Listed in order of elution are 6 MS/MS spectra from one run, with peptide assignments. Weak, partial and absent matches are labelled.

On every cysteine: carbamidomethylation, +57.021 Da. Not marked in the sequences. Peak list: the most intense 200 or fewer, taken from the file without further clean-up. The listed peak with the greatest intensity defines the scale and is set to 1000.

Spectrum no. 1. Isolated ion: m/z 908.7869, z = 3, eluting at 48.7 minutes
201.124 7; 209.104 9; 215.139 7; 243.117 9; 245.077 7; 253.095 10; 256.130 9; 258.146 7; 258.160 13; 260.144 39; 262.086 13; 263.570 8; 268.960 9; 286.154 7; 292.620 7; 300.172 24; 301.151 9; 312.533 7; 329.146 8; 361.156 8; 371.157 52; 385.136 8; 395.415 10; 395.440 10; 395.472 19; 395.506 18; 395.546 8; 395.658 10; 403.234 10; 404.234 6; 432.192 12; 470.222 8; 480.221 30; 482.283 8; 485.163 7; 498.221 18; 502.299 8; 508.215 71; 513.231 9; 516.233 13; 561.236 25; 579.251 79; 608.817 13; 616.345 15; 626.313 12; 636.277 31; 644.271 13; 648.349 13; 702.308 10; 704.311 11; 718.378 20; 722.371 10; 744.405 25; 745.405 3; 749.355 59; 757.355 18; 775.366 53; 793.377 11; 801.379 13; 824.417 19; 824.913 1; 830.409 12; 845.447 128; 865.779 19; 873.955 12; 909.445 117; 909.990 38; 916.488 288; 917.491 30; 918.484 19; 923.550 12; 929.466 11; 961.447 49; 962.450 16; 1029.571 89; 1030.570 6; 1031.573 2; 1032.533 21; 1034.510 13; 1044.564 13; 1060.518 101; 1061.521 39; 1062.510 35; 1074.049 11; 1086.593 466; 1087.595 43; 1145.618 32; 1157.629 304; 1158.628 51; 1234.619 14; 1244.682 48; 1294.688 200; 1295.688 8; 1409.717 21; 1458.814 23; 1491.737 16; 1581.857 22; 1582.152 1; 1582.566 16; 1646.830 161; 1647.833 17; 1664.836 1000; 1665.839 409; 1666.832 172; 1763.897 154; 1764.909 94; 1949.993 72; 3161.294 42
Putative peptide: MKGDETLWVPGTDHAGIATQNVVER
Reliability: 0.99
Competing matches: none found
Chemical formula: C117H186N34O39S
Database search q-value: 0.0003
From protein: Valine--tRNA ligase (valS, A0A0B7H1N8)
Position in protein: 78-102
Fragment ions:
1664.836 y16
1086.593 y10
1665.839 y16 isotope
1157.629 y11
916.488 y8
1294.688 y12
1666.832 y16 2nd isotope
1646.830 y16-H2O
1763.897 y17
845.447 y7
1060.518 b9
1764.909 y17 isotope
1029.571 y9
579.251 internal PGTDHA
1949.993 y18
508.215 internal PGTDH
775.366 b7
371.157 internal PGTD
1158.628 y11 isotope
961.447 b8
1087.595 y10 isotope
260.144 b2
1061.521 b9 isotope
917.491 y8 isotope
744.405 y6
561.236 b5
300.172 internal LW
1409.717 y13
824.417 y16-NH3++
757.355 b7-H2O
1647.833 y16-H2O isotope
962.450 b8 isotope
616.345 y5
644.271 b6-H2O
432.192 b4
1074.049 y20-NH3++
403.234 y3
253.095 internal DH
256.130 internal PGT
243.117 b2-NH3
209.104 internal HA
301.151 internal KGD
1295.688 y12 isotope
502.299 y4
286.154 y2-H2O
215.139 internal TL
245.077 internal DE
1030.570 y9 isotope
404.234 y3 isotope
745.405 y6 isotope
1031.573 y9 2nd isotope
824.913 y16-NH3++ isotope

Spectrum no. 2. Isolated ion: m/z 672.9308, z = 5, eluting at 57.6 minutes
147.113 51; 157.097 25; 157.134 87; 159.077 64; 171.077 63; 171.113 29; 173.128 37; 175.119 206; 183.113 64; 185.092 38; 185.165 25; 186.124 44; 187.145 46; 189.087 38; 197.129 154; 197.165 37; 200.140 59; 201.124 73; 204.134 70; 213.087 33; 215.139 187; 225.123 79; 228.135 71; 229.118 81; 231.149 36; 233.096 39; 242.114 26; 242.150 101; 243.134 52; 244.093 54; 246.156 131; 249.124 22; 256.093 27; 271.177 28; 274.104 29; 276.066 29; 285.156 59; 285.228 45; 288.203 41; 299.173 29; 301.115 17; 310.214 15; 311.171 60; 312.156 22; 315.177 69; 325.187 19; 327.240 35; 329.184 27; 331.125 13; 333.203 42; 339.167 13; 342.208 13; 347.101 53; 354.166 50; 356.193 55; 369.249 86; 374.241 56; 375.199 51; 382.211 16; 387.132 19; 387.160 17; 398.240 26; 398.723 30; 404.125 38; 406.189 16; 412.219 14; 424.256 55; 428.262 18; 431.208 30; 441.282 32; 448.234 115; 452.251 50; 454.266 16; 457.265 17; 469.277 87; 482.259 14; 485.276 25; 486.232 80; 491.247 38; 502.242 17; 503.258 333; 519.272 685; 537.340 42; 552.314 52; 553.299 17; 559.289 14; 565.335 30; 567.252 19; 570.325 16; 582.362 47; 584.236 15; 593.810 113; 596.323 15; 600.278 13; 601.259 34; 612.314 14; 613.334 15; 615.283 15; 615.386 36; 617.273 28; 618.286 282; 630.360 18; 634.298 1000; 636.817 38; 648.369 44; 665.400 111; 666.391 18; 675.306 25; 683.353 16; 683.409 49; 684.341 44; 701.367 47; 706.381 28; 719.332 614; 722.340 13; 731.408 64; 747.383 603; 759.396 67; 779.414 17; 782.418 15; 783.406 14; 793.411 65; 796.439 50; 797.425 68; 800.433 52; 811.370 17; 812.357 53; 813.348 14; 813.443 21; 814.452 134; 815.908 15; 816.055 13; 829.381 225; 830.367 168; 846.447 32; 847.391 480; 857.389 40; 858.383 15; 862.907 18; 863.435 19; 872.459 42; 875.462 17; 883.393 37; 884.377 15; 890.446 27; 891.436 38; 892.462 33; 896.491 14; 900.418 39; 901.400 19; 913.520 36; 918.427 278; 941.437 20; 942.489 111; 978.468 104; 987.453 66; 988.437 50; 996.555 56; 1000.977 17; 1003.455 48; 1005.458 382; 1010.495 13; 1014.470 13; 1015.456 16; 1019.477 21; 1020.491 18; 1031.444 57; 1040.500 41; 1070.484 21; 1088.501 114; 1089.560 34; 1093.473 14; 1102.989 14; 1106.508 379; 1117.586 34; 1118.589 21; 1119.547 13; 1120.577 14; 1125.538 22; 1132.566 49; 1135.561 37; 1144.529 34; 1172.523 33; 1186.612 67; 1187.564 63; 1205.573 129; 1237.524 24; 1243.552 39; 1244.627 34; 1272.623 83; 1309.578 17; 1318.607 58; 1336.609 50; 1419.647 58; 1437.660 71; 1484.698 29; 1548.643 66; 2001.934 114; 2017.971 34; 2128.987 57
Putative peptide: KIFTSESVGEGHPDKLCDQISDAVLDACLR
Reliability: 0.65
Competing matches: KLFTSESVGEGHPDKLCDQISDAVLDACLR [0.25]
Fragment ions (best match):
634.298 y5
519.272 y4
747.383 y6
175.119 y1
448.234 y3
1272.623 b12
793.411 b7
311.171 internal QIS-H2O
2128.987 b19
244.093 internal GEG
347.101 internal DAC
186.124 b3-H2O++
288.203 y2
404.125 internal CDQ
636.817 b12++
1135.561 b11
1244.627 a12
846.447 y7
431.208 y3-NH3
1484.698 b14
274.104 internal SDA
617.273 y5-NH3
706.381 b6
271.177 y2-NH3
329.184 internal QIS
256.093 internal SDA-H2O
1000.977 b18++
502.242 y4-NH3
454.266 internal PDKL
1119.547 y10
Apparently also in the isolation window: IAGLNITMVTSAQTDQEAR, 3+, precursor 673.68. Ions: b3 242.150, y2 246.156, y3 375.199, b5 469.277, y4 503.258, b6 582.362, y5 618.286, b7 683.409, y6 719.332, b8 814.452, y7 847.391, b9 913.520, y8 918.427, y9 1005.458, y10 1106.508, y11 1205.573, y12 1336.609, y13 1437.660

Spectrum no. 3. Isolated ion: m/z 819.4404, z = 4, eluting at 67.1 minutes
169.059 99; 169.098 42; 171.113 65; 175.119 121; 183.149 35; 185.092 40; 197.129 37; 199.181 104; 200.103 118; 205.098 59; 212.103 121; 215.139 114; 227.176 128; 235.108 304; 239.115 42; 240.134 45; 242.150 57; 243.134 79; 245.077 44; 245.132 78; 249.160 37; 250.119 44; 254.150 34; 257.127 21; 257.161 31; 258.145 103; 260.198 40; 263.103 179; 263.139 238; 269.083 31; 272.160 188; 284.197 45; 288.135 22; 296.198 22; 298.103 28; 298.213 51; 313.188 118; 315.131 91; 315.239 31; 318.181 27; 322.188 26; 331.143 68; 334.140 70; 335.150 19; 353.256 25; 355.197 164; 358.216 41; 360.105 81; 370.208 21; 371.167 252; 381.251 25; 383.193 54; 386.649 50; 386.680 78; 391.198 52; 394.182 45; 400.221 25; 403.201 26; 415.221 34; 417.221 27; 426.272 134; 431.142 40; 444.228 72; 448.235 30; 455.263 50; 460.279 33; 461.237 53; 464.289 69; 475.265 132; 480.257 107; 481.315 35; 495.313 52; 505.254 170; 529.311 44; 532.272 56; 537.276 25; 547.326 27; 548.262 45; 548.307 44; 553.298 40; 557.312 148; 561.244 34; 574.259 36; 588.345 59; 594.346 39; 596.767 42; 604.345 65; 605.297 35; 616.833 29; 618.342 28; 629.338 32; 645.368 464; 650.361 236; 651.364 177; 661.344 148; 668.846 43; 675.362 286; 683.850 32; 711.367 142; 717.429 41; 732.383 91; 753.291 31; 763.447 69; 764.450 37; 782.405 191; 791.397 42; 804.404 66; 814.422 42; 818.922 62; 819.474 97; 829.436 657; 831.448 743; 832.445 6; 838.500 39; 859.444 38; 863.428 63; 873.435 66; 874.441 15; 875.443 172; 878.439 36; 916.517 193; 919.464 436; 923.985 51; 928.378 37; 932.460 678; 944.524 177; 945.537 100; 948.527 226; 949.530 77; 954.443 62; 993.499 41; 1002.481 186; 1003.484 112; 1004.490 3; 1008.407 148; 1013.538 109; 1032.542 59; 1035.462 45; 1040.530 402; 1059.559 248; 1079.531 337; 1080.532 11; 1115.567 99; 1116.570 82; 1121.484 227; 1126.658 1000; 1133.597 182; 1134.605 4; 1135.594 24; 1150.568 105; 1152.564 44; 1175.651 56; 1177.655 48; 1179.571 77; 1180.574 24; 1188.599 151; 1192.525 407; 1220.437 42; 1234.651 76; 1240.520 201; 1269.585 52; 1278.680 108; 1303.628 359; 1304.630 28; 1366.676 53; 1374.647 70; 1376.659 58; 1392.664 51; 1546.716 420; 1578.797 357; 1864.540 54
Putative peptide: ELLEETGKEAVHIEPLGILYPNPAIMQNR
Reliability: 0.90
Competing matches: none found
Chemical formula: C146H236N38O45S
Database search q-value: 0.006
From protein: Hydrolase, NUDIX family (FUT82_12625, A0A0B7GRM3)
Position in protein: 99-127
Fragment ions:
829.436 y7
1040.530 y9
1578.797 b14
661.344 y5
175.119 y1
215.139 a2
732.383 y6
243.134 b2
548.262 y4
668.846 b12++
415.221 y7++
417.221 y3
Apparently also in the isolation window: HTGALLGLGQINYIENNLANAEK, 3+, precursor 818.43. Ions: b2 239.115, y4 461.237, b5 480.257, y5 532.272, b7 650.361, b8 763.447, b10 948.527, y9 1002.481, y10 1115.567, b12 1175.651

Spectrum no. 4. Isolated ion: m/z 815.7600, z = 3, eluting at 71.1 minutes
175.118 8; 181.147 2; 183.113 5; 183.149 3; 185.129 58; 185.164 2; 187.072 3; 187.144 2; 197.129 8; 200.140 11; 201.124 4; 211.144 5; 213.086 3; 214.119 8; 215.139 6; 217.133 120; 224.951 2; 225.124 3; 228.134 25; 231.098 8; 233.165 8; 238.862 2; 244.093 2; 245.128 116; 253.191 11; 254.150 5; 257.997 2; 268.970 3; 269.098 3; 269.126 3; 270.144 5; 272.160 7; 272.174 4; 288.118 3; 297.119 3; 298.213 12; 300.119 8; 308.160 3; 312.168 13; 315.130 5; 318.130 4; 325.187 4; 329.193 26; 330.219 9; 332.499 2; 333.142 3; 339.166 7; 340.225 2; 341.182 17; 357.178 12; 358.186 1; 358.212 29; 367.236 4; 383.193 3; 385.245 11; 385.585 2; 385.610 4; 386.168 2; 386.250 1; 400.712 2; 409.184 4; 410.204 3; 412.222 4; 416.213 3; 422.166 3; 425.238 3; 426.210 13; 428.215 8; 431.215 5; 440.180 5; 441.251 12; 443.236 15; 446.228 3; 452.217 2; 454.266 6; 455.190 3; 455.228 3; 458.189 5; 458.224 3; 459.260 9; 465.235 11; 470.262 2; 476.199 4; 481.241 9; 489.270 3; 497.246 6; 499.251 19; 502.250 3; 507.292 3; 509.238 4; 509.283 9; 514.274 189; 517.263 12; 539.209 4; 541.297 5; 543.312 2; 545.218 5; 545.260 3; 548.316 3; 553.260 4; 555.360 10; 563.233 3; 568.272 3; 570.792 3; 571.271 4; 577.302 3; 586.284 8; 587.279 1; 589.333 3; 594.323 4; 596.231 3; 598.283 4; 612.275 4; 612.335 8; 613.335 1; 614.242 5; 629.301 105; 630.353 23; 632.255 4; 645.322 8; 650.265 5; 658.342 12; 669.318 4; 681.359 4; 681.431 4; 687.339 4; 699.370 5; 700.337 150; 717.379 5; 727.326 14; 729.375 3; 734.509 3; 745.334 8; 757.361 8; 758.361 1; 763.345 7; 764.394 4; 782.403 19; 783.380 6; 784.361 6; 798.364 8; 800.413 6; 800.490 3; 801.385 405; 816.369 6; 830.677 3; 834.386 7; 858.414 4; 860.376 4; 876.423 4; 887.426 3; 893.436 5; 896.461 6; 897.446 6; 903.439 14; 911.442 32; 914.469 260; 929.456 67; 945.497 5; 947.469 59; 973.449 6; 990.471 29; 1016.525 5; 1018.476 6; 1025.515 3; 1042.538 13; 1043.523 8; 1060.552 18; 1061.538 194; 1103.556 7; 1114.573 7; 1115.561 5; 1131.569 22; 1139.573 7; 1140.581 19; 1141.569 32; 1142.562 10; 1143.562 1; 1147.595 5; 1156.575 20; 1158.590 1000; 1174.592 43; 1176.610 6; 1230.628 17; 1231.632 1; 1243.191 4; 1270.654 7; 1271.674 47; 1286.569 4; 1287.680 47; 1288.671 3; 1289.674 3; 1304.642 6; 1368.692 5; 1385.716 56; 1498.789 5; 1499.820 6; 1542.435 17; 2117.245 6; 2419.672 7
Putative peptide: IALSSSASTEINLPFITADANGPR
Reliability: 0.99
Competing matches: none found
Chemical formula: C106H173N29O37
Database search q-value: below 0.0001
From protein: Chaperone protein DnaK (dnaK, A0A0B7GVT9)
Position in protein: 265-288
Fragment ions:
1158.590 y11
801.385 y8
914.469 y9
1061.538 y10
514.274 y5
700.337 y7
217.133 internal PF-CO
245.128 internal PF
629.301 y6
929.456 b10-H2O
947.469 b10
185.129 b2
1385.716 y13
1287.680 b13
1271.674 y12
1174.592 b12
1141.569 y11-NH3
358.212 internal LPF
329.193 y3
228.134 internal IN
1156.575 b12-H2O
1140.581 y11-H2O
1060.552 b11
443.236 y4
312.168 y3-NH3
1042.538 b11-H2O
426.210 y4-NH3
357.178 internal EIN
298.213 b3
385.245 b4
200.140 internal IN-CO
459.260 internal PFIT
612.335 b7-H2O
175.118 y1
645.322 internal PFITAD
1043.523 y10-H2O
231.098 internal TE
300.119 internal STE-H2O
197.129 internal IT-H2O
339.166 internal EIN-H2O
1270.654 b13-NH3
272.160 internal ALS
783.380 y8-H2O
896.461 y9-H2O
454.266 b5-H2O
497.246 y5-NH3
897.446 y9-NH3
215.139 internal IT
800.413 b9-H2O
784.361 y8-NH3
717.379 b8
183.113 internal LS-H2O
699.370 b8-H2O
254.150 internal ALS-H2O
211.144 internal LP
431.215 internal STEI
1498.789 y14
1368.692 y13-NH3
541.297 b6-H2O
201.124 internal LS
318.130 internal STE
272.174 y2
612.275 y6-NH3
325.187 internal NLP
367.236 b4-H2O
570.792 y11-H2O++
183.149 internal LP-CO
333.142 internal SSSA
288.118 internal TAD
213.086 internal TE-H2O
458.224 internal TEIN
269.126 internal NGP
187.072 internal AD
470.262 internal EINL
187.144 internal IT-CO
613.335 b7-H2O isotope

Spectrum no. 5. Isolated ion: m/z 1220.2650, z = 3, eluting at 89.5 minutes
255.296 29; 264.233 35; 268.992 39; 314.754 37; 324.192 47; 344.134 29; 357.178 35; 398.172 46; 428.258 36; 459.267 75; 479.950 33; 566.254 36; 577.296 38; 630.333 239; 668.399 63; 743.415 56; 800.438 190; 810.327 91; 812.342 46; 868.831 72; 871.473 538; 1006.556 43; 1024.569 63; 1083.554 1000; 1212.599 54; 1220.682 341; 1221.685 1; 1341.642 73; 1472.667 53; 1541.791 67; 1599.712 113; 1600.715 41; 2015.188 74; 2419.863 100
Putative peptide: QIVVDLLNELPFGEYTDIEEEEPDAGLGNGGLGR
Reliability: 0.90
Competing matches: none found
Chemical formula: C160H248N40O58
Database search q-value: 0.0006
From protein: Alpha-1,4 glucan phosphorylase (glgP, A0A0B7H314)
Position in protein: 87-120
Fragment ions:
1083.554 y12
871.473 y10
630.333 y7
800.438 y9
1599.712 y16
459.267 y5
1341.642 y14
1024.569 b9
668.399 b6
743.415 y8
1212.599 y13
324.192 b3-NH3
1006.556 b9-H2O
1600.715 y16 isotope
357.178 internal LNE

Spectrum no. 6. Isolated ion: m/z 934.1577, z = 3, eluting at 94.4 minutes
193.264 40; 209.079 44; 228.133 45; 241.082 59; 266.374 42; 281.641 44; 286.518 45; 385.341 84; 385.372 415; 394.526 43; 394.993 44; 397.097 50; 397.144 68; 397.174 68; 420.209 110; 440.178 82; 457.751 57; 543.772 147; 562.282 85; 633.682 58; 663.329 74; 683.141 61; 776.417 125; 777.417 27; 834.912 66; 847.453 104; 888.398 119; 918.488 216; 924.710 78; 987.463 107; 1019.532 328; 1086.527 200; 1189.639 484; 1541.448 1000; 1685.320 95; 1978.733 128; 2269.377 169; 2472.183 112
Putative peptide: EAQELTTDVVVIGAGGAGLTAAITAASEGK
Reliability: 0.90
Competing matches: none found
Chemical formula: C119H202N32O45
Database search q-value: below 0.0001
Fragment ions:
1189.639 y13
1019.532 y11
918.488 y10
1086.527 b10
776.417 y8
888.398 b8
420.209 y4
987.463 b9
847.453 y9
562.282 y6
440.178 b4-H2O
663.329 y7
281.641 y6++
777.417 y8 isotope

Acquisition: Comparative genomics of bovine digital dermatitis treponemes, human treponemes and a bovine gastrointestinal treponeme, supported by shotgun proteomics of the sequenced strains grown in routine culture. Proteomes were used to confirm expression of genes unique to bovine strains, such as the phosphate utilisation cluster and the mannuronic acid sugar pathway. Protease used: trypsin. Instrument = Q Exactive.